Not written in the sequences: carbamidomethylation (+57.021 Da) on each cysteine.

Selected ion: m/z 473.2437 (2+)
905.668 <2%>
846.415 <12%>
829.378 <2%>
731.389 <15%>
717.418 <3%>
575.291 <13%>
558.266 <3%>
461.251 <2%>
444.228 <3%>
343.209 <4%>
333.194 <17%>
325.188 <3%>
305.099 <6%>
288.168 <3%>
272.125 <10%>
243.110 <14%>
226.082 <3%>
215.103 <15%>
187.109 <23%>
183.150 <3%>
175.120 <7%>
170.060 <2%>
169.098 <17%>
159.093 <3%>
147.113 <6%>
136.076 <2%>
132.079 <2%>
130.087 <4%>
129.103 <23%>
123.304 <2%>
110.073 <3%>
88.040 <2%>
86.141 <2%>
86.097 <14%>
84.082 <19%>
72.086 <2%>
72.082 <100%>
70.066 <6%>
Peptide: VDGVNQWK
ID confidence: 99%
Mods: none; Intensity explained: 77%; Neutral mass: 944.473 Da
Fragment ions: 72.082 (imm(V)), 187.109 (a2), 129.103 (y1-H2O), 84.082 (imm(K-NH3)), 333.194 (y2), 731.389 (y6), 215.103 (b2), 243.110 (NQ internal), 575.291 (y4), 846.415 (y7), 272.125 (b3), 147.113 (y1), 130.087 (y1-NH3), 444.228 (y3-NH3), 159.093 (imm(W)), 558.266 (y4-NH3), 461.251 (y3), 829.378 (y7-NH3), 88.040 (imm(D))

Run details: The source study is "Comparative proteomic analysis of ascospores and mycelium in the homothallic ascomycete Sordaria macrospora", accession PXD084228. Source species: Sordaria macrospora. Conditions of this sample: genotype: wild type; medium: SWG medium. The digest was prepared with trypsin. The peptide ions were fragmented by HCD; the mass spectrometer was Q Exactive HF.